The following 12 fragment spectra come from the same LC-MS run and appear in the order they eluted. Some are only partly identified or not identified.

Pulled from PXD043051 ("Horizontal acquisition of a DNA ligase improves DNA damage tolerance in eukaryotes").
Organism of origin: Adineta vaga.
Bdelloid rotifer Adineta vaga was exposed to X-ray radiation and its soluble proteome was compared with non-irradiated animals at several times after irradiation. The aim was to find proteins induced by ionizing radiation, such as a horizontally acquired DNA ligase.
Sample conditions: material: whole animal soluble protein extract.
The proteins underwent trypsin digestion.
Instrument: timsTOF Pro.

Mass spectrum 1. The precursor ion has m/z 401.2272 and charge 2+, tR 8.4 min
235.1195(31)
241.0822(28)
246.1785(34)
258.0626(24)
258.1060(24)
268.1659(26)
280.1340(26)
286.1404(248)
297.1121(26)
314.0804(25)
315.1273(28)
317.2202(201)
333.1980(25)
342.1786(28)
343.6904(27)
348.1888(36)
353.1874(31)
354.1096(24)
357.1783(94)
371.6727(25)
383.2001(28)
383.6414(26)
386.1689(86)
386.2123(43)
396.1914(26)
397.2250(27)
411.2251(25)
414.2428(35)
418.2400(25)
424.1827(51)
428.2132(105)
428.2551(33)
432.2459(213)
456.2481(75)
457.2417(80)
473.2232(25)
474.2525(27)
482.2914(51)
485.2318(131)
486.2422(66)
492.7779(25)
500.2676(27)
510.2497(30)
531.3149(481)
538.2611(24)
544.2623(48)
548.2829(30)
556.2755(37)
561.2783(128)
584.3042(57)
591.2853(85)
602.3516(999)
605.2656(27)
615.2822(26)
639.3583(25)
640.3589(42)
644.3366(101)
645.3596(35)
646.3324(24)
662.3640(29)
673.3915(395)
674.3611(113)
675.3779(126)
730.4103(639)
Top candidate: AGAAVDAVK
Confidence in the match: confident
Other contenders: nothing close
Elemental formula: C34H60N10O12; Monoisotopic mass: 800.4392 Da; Error: +0.8 ppm
Labelled peaks: 246.1785: y2, 317.2202: y3, 432.2459: y4, 531.3149: y5, 602.3516: y6, 673.3915: y7, 730.4103: y8, 485.2318: b6, 556.2755: b7, 414.2428: y4-18, 538.2611: b7-18, 457.2417: a6, 286.1404: internal AVD, 357.1783: internal AAVD

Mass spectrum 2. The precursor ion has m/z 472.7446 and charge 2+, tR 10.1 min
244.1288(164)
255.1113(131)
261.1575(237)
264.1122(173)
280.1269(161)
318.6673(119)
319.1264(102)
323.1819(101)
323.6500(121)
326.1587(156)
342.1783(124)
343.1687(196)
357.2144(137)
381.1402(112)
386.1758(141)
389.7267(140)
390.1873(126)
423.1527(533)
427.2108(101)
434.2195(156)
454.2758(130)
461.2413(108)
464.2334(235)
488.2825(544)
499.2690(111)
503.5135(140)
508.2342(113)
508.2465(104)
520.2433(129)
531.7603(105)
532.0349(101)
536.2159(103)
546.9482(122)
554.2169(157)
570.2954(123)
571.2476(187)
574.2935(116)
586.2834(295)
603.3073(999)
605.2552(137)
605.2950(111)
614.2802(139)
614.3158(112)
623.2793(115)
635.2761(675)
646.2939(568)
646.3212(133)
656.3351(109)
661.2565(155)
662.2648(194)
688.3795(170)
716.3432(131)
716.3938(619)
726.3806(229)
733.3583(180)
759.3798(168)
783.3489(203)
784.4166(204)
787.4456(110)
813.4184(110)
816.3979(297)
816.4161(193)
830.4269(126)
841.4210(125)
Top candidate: NNIDNLNK
Confidence in the match: fairly confident
Other contenders: nothing close
Elemental formula: C38H65N13O15; Monoisotopic mass: 943.4723 Da; Error: +2.5 ppm
Labelled peaks: 261.1575: y2, 488.2825: y4, 603.3073: y5, 716.3938: y6, 830.4269: y7, 342.1783: b3, 571.2476: b5, 244.1288: y2-17, 357.2144: y3-17, 586.2834: y5-17, 813.4184: y7-17, 554.2169: b5-17, 464.2334: precursor-17^2+

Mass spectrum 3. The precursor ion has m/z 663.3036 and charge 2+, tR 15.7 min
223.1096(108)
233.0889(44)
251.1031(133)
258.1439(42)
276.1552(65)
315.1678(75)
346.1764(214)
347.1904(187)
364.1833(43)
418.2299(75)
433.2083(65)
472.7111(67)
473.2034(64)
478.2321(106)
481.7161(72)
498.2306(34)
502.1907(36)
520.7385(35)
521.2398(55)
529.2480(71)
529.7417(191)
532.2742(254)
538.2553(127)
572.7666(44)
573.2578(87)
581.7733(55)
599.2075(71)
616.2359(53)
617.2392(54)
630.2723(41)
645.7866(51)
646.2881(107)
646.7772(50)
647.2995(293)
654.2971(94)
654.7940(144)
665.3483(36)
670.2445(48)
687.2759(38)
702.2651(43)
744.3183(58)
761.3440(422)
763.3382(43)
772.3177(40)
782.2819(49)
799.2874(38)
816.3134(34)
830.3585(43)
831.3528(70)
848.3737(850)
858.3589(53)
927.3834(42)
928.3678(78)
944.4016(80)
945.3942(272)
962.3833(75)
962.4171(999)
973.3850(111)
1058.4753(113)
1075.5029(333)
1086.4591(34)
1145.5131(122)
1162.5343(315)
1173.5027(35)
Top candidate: YSPADLNSSESR
Confidence in the match: tentative
Other contenders: nothing close
Labelled peaks: 478.2321: y4, 1075.5029: y10, 538.2553: y10^2+, 1162.5343: y11, 581.7733: y11^2+, 251.1031: b2, 647.2995: b6, 761.3440: b7, 848.3737: b8, 1058.4753: y10-17, 529.2480: y10-18^2+, 529.7417: y10-17^2+, 1145.5131: y11-17, 572.7666: y11-18^2+, 573.2578: y11-17^2+, 233.0889: b2-18, 744.3183: b7-17, 830.3585: b8-18, 831.3528: b8-17, 223.1096: a2, 654.2971: precursor-18^2+, 654.7940: precursor-17^2+, 315.1678: internal LNS

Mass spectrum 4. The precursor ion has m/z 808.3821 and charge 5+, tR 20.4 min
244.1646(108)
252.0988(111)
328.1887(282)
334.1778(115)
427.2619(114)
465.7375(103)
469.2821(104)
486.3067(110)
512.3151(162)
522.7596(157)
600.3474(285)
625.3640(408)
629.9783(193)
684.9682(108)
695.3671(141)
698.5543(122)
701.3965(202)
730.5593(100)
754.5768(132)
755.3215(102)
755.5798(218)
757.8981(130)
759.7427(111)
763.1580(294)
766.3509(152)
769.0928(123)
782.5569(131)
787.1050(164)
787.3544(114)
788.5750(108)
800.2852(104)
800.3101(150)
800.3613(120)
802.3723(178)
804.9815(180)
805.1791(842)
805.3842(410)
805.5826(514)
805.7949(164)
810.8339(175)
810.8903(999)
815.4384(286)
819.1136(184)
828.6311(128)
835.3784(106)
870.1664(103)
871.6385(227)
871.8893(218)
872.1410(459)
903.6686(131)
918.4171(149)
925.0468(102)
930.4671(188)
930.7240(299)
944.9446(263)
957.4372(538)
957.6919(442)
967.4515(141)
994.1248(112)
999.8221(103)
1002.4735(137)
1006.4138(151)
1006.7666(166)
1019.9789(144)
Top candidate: none found

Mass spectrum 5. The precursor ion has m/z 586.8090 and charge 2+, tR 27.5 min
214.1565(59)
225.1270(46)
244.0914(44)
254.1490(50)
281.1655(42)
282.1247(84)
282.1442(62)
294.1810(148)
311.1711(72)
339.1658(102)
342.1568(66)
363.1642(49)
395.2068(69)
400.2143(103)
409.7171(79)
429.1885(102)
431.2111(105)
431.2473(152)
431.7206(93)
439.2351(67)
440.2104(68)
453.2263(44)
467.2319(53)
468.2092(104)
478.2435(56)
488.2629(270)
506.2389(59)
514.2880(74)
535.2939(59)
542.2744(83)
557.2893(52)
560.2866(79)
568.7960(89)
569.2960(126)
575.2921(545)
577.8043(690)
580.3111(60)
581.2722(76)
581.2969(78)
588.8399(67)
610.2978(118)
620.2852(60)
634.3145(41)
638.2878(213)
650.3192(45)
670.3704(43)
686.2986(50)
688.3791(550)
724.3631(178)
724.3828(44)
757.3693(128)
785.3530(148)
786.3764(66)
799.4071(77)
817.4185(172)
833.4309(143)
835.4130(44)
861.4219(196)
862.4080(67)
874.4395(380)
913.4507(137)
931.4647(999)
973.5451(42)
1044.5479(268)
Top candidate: QLGGELSGHFK
Confidence in the match: confident
Other contenders: nothing close
Elemental formula: C52H81N15O16; Monoisotopic mass: 1171.5986 Da; Error: +4.2 ppm
Labelled peaks: 294.1810: y2, 488.2629: y4, 575.2921: y5, 688.3791: y6, 817.4185: y7, 874.4395: y8, 931.4647: y9, 1044.5479: y10, 557.2893: y5-18, 670.3704: y6-18, 799.4071: y7-18, 400.2143: y7-18^2+, 913.4507: y9-18, 225.1270: b2-17, 281.1655: b3-18, 282.1442: b3-17, 339.1658: b4-17, 467.2319: b5-18, 468.2092: b5-17, 580.3111: b6-18, 581.2969: b6-17, 724.3631: b8-18, 861.4219: b9-18, 862.4080: b9-17, 431.2111: b9-18^2+, 214.1565: a2, 577.8043: precursor-18^2+, 244.0914: internal GGE, 342.1568: internal GHF, 395.2068: internal LSGH, 429.1885: internal SGHF

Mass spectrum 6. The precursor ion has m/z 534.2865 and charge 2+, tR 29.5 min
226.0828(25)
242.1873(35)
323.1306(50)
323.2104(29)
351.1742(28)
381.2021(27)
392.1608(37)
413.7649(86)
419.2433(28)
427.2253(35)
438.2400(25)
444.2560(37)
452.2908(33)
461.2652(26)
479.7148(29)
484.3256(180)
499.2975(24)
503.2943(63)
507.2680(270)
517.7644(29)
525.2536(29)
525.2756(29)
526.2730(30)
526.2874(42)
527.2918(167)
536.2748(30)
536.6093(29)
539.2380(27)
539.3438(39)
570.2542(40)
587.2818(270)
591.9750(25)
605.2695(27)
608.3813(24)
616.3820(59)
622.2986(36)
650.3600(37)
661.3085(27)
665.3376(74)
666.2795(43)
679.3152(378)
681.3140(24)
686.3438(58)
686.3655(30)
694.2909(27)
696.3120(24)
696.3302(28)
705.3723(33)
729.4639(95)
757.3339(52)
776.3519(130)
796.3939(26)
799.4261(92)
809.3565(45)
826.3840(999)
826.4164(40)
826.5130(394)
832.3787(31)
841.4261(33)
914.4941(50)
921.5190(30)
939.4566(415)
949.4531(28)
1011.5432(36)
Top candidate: KIFGDAFNR
Confidence in the match: fairly confident
Other contenders: nothing close
Elemental formula: C49H74N14O13; Monoisotopic mass: 1066.5560 Da; Error: +2.3 ppm
Labelled peaks: 507.2680: y4, 622.2986: y5, 679.3152: y6, 826.3840: y7, 939.4566: y8, 242.1873: b2, 605.2695: y5-17, 661.3085: y6-18, 809.3565: y7-17, 381.2021: b7-18^2+, 525.2756: precursor-18^2+

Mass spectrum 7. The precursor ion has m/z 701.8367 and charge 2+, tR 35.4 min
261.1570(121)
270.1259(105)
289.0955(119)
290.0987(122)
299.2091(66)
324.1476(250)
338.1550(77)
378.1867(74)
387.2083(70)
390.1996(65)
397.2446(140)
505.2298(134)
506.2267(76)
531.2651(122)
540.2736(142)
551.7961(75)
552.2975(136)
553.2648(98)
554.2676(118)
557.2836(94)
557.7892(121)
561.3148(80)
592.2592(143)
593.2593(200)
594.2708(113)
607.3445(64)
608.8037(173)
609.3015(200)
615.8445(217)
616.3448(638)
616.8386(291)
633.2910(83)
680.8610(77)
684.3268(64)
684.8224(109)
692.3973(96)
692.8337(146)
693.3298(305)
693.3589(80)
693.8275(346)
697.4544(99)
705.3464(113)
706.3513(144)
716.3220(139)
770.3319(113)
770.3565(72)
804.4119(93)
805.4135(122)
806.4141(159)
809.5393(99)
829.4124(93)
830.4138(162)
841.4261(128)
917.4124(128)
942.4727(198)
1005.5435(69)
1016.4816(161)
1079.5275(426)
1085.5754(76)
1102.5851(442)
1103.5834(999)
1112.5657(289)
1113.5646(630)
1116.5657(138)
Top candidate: WTVVFHQDQDK
Confidence in the match: fairly confident
Other contenders: nothing close
Elemental formula: C64H91N17O19; Monoisotopic mass: 1401.6677 Da; Error: -6.3 ppm
Labelled peaks: 390.1996: y3, 505.2298: y4, 633.2910: y5, 770.3319: y6, 917.4124: y7, 1016.4816: y8, 608.8037: y10^2+, 387.2083: b3, 270.1259: b2-18, 692.8337: precursor-18^2+, 693.3298: precursor-17^2+, 609.3015: y10^2+ isotope, 693.8275: precursor-17^2+ isotope

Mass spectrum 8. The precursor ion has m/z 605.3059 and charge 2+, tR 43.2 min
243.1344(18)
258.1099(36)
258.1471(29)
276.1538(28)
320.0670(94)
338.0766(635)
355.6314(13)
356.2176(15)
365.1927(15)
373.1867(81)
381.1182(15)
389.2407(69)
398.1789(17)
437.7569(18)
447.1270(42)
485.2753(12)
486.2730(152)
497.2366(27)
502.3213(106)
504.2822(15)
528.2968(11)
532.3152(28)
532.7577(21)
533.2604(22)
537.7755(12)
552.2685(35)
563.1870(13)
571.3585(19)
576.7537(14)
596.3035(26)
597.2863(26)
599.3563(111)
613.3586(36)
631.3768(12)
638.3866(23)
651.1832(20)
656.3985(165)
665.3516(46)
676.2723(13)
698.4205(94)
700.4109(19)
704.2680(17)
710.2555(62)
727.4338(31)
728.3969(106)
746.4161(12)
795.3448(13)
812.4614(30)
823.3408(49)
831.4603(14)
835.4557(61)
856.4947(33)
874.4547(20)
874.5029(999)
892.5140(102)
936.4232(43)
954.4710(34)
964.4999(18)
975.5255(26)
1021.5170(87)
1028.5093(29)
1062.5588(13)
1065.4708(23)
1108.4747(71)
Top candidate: STGEGIIEFEK
Confidence in the match: fairly confident
Other contenders: nothing close
Elemental formula: C53H84N12O20; Monoisotopic mass: 1208.5925 Da; Error: +3.9 ppm
Labelled peaks: 276.1538: y2, 552.2685: y4, 665.3516: y5, 835.4557: y7, 964.4999: y8, 1021.5170: y9, 258.1471: y2-18, 596.3035: precursor-18^2+

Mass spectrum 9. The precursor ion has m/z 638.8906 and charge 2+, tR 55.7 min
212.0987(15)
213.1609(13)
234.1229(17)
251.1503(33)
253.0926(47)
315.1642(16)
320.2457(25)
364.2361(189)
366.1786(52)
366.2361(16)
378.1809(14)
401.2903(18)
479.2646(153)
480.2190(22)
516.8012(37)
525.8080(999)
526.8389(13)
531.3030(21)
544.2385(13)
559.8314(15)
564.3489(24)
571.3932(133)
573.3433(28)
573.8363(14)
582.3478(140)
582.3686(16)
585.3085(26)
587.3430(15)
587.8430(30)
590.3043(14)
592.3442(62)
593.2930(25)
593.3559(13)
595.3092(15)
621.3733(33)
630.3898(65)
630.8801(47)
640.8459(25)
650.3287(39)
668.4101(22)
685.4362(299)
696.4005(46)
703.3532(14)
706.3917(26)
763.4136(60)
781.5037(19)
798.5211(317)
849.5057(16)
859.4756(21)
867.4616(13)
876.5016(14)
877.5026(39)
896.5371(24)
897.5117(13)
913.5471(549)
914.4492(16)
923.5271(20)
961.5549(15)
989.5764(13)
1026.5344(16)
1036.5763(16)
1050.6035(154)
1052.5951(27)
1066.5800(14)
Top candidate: LLHDLNGIILR
Confidence in the match: fairly confident
Other contenders: nothing close
Elemental formula: C58H101N17O15; Monoisotopic mass: 1275.7663 Da; Error: +0.3 ppm
Labelled peaks: 401.2903: y3, 571.3932: y5, 685.4362: y6, 798.5211: y7, 913.5471: y8, 1050.6035: y9, 525.8080: y9^2+, 582.3478: y10^2+, 364.2361: b3, 479.2646: b4, 592.3442: b5, 706.3917: b6, 763.4136: b7, 876.5016: b8, 989.5764: b9, 668.4101: y6-17, 781.5037: y7-17, 896.5371: y8-17, 516.8012: y9-18^2+, 573.3433: y10-18^2+, 573.8363: y10-17^2+, 859.4756: b8-17, 564.3489: a5, 251.1503: internal LH, 253.0926: internal HD, 366.1786: internal LHD, 480.2190: internal HDLN

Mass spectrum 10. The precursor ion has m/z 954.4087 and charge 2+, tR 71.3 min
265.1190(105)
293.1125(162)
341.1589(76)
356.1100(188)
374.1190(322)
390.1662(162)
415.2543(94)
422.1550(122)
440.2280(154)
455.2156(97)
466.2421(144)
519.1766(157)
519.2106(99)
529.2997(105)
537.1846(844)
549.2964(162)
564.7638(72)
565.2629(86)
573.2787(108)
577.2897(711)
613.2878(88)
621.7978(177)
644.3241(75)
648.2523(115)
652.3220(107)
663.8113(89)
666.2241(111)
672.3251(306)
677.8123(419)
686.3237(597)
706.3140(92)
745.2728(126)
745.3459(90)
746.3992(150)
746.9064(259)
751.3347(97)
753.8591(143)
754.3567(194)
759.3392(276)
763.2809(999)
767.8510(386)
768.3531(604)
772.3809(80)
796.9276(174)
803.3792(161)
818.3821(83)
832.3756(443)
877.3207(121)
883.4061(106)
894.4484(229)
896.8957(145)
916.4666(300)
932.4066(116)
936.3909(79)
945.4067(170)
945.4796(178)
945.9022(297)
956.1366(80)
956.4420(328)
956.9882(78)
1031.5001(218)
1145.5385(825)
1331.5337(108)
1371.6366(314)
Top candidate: unassigned
Several fragments fit a peptide of similar m/z: LTSNIDQQIEIWQYR/2 at m/z 953.99, with 466.2421: y3, 529.2997: b5, 644.3241: b6, 652.3220: y4, 772.3809: b7, 894.4484: y6

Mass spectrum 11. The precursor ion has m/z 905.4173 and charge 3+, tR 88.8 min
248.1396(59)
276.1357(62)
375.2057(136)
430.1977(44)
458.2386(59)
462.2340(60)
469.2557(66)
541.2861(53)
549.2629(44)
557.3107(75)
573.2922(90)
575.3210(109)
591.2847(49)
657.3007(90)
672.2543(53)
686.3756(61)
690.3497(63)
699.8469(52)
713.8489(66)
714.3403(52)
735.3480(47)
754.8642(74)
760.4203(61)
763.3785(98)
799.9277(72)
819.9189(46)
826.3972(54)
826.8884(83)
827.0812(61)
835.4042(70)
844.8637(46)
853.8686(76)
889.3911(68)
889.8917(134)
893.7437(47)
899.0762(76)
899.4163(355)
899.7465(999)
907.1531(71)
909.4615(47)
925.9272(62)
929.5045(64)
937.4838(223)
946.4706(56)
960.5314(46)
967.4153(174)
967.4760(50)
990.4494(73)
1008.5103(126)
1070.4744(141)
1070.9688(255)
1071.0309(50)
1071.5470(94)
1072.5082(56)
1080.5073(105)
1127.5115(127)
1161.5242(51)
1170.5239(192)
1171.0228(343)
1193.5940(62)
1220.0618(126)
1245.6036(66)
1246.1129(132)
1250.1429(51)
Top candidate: no confident match

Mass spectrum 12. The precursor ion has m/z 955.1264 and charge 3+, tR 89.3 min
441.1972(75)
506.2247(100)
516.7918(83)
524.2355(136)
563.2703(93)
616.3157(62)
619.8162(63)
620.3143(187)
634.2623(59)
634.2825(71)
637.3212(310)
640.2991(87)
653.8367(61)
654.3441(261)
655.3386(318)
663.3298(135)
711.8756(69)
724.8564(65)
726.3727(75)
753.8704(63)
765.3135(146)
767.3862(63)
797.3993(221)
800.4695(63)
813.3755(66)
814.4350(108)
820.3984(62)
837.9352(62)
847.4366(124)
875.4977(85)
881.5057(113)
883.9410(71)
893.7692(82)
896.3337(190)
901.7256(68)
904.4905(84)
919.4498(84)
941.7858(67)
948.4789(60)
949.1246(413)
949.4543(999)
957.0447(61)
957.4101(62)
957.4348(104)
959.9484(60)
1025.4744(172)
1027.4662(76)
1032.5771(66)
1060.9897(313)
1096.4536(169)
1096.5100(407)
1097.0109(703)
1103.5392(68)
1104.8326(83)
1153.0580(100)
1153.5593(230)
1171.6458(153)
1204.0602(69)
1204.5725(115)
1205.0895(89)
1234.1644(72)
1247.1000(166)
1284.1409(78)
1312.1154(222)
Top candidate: QLESTIAAM[Oxidation]QADLDEAVGELKNSEER
Confidence in the match: fairly confident
Other contenders: nothing close
Elemental formula: C117H195N33O48S; Monoisotopic mass: 2862.3553 Da; Error: +0.7 ppm
Labelled peaks: 634.2825: y5, 616.3157: y11^2+, 1025.4744: y18^2+, 1060.9897: y19^2+, 1096.5100: y20^2+, 1153.0580: y21^2+, 1247.1000: y23^2+, 814.4350: b8, 441.1972: b4-17, 654.3441: b6-18, 655.3386: b6-17, 726.3727: b7-17, 797.3993: b8-17, 949.1246: precursor-18^3+, 949.4543: precursor-17^3+, 1097.0109: y20^2+ isotope, 1153.5593: y21^2+ isotope